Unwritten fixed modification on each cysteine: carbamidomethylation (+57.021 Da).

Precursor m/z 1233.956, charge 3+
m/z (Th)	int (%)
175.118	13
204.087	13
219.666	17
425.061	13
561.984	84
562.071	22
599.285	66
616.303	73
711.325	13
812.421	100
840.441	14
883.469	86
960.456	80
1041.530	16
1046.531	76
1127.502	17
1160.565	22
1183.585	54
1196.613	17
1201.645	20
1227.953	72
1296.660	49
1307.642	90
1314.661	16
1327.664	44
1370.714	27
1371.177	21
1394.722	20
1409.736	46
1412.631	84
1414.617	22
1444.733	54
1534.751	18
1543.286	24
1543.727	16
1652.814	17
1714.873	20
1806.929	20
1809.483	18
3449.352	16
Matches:
- RQQADFVDLSFPTISSTGPN[Deamidated]GAIIHYAPVPETNR	fairly high
Modifications: deamidation on N20
Molecular formula: C164H251N45O53
Matched intensity: 67%
Backbone bonds with an ion: 15 of 33
Protein: Xaa-Pro aminopeptidase 1 (XPNPEP1, Q9NQW7)
Species: Homo sapiens
Precursor neutral mass: 3698.846 Da
Order not shown by the fragments: R1-D5, F6-D8, L9-S10, P12-I14, S15-T17, G18-P19, N20-A22, P28-V29, P30-N33
Ion assignments: 175.118: y1; 599.285: b5; 616.303: y5; 812.421: y7; 883.469: y8; 960.456: b8; 1041.530: y20(2+); 1046.531: y9; 1160.565: b10; 1183.585: y10; 1227.953: prec-H2O(3+); 1296.660: y11; 1307.642: b11; 1327.664: b25(2+); 1370.714: y26(2+); 1409.736: y12; 1444.733: b27(2+); 1652.814: y15; 1806.929: y17

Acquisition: The sample under study is from Homo sapiens. Recorded for this sample: strain: NB4; material: cells; medium: RPMI-1640; method: label-free nanoLC-MS/MS, Q Exactive, Top10 HCD. The proteins had been digested by trypsin. Fragmentation by HCD.